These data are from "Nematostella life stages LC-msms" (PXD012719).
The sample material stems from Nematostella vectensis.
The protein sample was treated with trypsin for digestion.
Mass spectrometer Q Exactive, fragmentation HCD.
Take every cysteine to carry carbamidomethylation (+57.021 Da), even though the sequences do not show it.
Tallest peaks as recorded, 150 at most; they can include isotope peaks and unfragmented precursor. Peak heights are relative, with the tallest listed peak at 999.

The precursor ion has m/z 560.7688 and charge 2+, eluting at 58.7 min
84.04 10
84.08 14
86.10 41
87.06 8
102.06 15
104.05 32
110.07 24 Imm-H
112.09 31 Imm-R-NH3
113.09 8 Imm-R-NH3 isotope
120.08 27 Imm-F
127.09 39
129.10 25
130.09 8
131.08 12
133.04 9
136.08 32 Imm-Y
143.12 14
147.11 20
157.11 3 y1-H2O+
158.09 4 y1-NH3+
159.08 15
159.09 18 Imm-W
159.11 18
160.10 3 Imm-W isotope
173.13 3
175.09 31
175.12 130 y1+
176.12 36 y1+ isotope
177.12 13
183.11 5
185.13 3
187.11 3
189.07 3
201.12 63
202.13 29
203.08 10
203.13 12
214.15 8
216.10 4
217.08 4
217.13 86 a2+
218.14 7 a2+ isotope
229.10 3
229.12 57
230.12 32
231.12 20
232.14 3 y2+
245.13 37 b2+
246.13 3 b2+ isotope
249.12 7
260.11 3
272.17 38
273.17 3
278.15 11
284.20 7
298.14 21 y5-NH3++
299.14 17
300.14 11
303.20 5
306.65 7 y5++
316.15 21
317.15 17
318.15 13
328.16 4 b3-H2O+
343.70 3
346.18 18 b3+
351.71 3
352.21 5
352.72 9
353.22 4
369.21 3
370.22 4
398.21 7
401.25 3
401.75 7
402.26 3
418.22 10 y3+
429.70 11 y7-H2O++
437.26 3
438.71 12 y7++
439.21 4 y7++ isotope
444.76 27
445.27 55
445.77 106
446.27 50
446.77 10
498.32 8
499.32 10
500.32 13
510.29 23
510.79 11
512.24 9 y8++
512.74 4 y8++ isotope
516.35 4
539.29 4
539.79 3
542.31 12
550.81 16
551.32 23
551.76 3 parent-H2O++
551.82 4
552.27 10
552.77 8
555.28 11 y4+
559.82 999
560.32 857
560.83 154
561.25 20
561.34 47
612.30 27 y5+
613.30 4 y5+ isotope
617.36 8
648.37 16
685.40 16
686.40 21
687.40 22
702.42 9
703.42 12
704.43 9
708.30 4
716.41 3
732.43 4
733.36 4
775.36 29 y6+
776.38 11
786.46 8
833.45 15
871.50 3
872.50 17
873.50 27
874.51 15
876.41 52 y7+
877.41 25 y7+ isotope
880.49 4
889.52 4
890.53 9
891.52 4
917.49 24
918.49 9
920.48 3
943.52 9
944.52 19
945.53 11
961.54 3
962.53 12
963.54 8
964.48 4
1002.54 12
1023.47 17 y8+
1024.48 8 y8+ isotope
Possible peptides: {"PFTYGHWGR": "99%"}
Chemical formula: C54H69N15O12
Calculated mass: 1119.5250 Da
Error: -1.8 ppm
Matched intensity: 17%
Backbone bonds with an ion: 8 of 8
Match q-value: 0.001
From protein: Protein DD3-3 (NEMVEDRAFT_v1g100529, A7S197)
Residues: 467-475
Taxon: Nematostella vectensis
Measured neutral mass: 1119.523 Da